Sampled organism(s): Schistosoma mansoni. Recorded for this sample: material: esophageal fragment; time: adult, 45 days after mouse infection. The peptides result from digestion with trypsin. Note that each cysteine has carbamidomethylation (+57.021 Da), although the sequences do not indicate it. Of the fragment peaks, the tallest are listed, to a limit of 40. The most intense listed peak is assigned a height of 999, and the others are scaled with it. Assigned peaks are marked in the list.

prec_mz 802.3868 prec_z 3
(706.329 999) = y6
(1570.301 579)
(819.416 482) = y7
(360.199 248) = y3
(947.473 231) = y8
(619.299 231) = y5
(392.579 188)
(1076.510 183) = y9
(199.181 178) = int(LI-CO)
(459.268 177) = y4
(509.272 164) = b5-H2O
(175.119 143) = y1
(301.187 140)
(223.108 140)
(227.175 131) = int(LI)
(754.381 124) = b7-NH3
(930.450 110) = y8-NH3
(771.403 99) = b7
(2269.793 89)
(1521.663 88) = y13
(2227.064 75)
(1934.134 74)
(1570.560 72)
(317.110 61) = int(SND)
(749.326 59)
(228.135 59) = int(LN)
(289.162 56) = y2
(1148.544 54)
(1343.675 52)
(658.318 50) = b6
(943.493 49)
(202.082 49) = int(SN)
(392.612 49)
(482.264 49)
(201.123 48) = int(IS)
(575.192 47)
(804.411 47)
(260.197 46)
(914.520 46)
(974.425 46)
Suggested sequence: EGLNIMLISNDEEQLSCVANR
Reliability: very high, 99%
Alternative assignments: -
PTMs: only the fixed ones
Intensity explained: 67%
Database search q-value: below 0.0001
Protein: Steroid dehydrogenase, putative (A0A3Q0KSS8)
Residues: 96-116
Neutral mass: 2404.139 Da
Residues the ladder does not order: E1-M6, S9-E12